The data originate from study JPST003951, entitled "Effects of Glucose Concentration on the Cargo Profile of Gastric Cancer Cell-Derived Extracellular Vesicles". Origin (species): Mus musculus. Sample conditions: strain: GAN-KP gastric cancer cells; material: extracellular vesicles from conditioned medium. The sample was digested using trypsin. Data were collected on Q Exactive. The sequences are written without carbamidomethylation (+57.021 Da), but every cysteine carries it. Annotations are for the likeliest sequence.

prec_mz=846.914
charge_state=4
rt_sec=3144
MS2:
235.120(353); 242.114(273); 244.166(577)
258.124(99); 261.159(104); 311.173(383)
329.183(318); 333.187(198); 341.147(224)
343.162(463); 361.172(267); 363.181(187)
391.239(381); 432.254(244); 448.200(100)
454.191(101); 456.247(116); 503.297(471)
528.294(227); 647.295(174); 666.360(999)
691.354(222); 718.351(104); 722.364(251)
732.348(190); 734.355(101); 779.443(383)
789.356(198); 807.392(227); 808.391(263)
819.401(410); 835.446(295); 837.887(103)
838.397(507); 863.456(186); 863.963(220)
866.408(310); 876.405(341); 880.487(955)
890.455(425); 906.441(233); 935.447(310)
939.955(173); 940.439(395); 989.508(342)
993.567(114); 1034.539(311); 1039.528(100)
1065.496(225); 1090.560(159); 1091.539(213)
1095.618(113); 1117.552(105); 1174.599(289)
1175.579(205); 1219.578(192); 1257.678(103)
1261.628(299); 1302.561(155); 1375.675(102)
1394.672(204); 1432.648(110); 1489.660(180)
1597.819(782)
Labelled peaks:
y2 +PK 244.166
y3 +F 391.239
y4 +H 528.294
y5 +Y 691.354
y6 +Q 819.401
y7 +A 890.455
y8 +V 989.508
y10 +GQ 1174.599
y11 +S 1261.628
y12 +N 1375.675
y14^2 +DS 789.356
y15^2 +P 837.887
y16^2 +G 866.408
y17^2 +F 939.955
b3 +ISQ 329.183
b8 906.441
b3-H2O 311.173
int(YHF) 448.200
Leading candidate: ISQIDDPHVGPAYIFGPDSNSGQVAQYHFPK
Match confidence: confident
PTMs: none
Matched intensity: 29%
Backbone bonds with an ion: 16 of 30
Source protein: Collagen alpha-1(XVIII) chain (Col18a1, P39061)
Species: Mus musculus
Residues the ladder does not order: I1-Q3, I4-H8, V9-I14, D18-S19, G22-Q23, P30-K31